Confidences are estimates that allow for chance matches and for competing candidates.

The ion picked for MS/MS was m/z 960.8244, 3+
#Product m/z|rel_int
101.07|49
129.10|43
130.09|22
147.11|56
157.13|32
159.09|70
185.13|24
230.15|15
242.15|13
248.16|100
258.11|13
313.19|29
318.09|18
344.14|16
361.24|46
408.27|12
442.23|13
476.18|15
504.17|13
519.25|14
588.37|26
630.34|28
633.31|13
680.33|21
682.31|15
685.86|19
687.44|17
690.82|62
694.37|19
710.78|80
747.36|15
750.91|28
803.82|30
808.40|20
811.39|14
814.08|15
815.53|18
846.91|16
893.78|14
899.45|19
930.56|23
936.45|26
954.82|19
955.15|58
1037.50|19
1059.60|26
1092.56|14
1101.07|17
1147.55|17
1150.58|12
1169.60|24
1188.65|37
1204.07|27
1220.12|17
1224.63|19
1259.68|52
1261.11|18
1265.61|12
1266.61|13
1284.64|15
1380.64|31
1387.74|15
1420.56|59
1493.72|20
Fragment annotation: [(248.16, "y2"), (690.82, "b12++"), (955.15, "parent-NH3+++"), (147.11, "y1"), (1259.68, "y11"), (101.07, "immonium Q"), (361.24, "y3"), (129.10, "y1-H2O"), (1188.65, "y10"), (157.13, "a2"), (1380.64, "b12"), (313.19, "b3"), (630.34, "y11++"), (750.91, "y13++"), (1204.07, "b21++"), (588.37, "y5"), (1059.60, "y9"), (936.45, "b8"), (1169.60, "y20++"), (185.13, "b2"), (930.56, "y8"), (130.09, "y1-NH3"), (680.33, "b6"), (1493.72, "b13"), (808.40, "b7"), (899.45, "y23+++"), (954.82, "parent-H2O+++"), (1037.50, "b9"), (685.86, "y12-NH3++"), (694.37, "y12++"), (815.53, "y7"), (687.44, "y6"), (1220.12, "y21++"), (1101.07, "y19++"), (846.91, "b15++"), (344.14, "internal LDD"), (230.15, "y2-H2O"), (682.31, "b12-NH3++"), (1387.74, "y12"), (747.36, "b13++"), (1284.64, "y22++"), (1092.56, "y19-NH3++"), (519.25, "b9++"), (811.39, "b14++"), (242.15, "internal LQ"), (442.23, "b4"), (633.31, "b11++"), (1266.61, "b11 13C"), (258.11, "internal QE"), (1150.58, "b10"), (408.27, "y7++"), (1265.61, "b11")]
Possible identities:
  ALQETHQQTLDDLQAEEDKVNILTK (0.99)
Mods: none; Chemical formula: C122H202N34O46; Calculated monoisotopic mass: 2879.4512 Da; Matched intensity: 78%; Cleavages seen: 23 of 24; Precursor neutral mass: 2879.451 Da

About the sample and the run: Sample: Homo sapiens. Conditions of this sample: method: strong cation exchange fractionation; extract: strong cation exchange peptide fraction; fraction: SCX fraction 4. The peptides come from proteins digested with trypsin. The experiment used HCD for fragmentation.